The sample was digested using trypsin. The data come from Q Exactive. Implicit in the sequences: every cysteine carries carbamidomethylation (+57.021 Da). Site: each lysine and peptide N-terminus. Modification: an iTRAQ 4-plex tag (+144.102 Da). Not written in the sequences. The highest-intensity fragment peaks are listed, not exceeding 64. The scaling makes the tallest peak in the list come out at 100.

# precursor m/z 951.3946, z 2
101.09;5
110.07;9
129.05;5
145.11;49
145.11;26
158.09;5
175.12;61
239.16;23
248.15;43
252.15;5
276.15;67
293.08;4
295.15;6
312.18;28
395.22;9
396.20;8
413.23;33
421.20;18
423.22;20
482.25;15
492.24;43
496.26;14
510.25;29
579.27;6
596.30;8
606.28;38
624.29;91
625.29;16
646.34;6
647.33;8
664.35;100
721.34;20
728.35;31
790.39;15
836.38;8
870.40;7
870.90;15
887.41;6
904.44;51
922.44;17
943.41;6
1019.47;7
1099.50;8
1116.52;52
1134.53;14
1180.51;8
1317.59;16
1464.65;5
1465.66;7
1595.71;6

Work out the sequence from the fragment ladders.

The precursor's neutral mass is 1900.775 Da, given m/z 951.3946 and charge 2+.

Reading the y ions from the C-terminus, with water plus a proton (19.018) as the start:
y1 175.12: +156.10 = R
y2 312.18: +137.06 = H
y3 413.23: +101.05 = T
y(n) 728.35: +315.12 = a gap, perhaps E + W
Step from the last y ion to MH+: 1173.43 = a gap, not read here

b-ion ladder, read starting at the N-terminus, from a single proton (1.007):
b1 276.15: +275.14 = M with the terminal +144.10
b2 423.22: +147.07 = F
b3 510.25: +87.03 = S
b4 624.29: +114.04 = N
b5 721.34: +97.05 = P
b6 836.38: +115.04 = D

Given the precursor mass, the b ion at 836.38 and the y ion at 728.35 break bonds that are 338.06 apart: a gap, not read here

That gives MFSNPD[gap 338.06][gap 315.12]THR; these steps do not settle the rest.

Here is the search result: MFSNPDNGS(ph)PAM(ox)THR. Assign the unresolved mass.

338.06 = NGS(ph) (calculated 338.063)
315.12 = PAM(ox) (calculated 315.125)
The peptide's calculated mass is 1900.772 Da.

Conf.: almost certain, 99%
Fragment annotation:
imm H: 110.07
intact tag: 145.11
y1-17: 158.09
y1: 175.12
a1: 248.15
b1: 276.15
y2-17: 295.15
y2: 312.18
a2: 395.22
y3-17: 396.20
y3: 413.23
b2: 423.22
a3: 482.25
b3-18: 492.24
y4-64: 496.26
b3: 510.25
a4: 596.30
b4-18: 606.28
b4: 624.29
y6-64: 664.35
b5: 721.34
y6: 728.35
b6: 836.38
y11-98: 1180.51